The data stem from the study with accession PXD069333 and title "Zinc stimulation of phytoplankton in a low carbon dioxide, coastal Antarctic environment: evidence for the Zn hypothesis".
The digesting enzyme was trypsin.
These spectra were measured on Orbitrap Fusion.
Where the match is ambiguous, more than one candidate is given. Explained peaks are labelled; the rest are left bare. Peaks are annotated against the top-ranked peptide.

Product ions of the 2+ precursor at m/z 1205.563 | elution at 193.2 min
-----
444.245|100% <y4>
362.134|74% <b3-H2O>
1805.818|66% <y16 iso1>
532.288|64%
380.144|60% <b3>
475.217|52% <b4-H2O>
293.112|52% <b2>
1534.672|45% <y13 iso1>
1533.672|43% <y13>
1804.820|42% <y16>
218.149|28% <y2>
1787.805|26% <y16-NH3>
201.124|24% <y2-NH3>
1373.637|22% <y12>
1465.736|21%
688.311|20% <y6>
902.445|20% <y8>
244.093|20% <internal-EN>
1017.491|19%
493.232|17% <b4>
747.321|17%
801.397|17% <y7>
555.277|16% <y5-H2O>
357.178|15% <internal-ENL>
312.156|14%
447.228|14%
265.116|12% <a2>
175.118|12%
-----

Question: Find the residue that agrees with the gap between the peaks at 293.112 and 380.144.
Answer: The observed gap, 87.032, agrees with the residue mass of serine (S), 87.032.

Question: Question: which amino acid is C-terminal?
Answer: It is lysine (K).

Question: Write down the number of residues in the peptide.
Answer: Residue count: 21.

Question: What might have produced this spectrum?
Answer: YESIIGTLC(+57.02)ENLDTLDEPEAK, 90%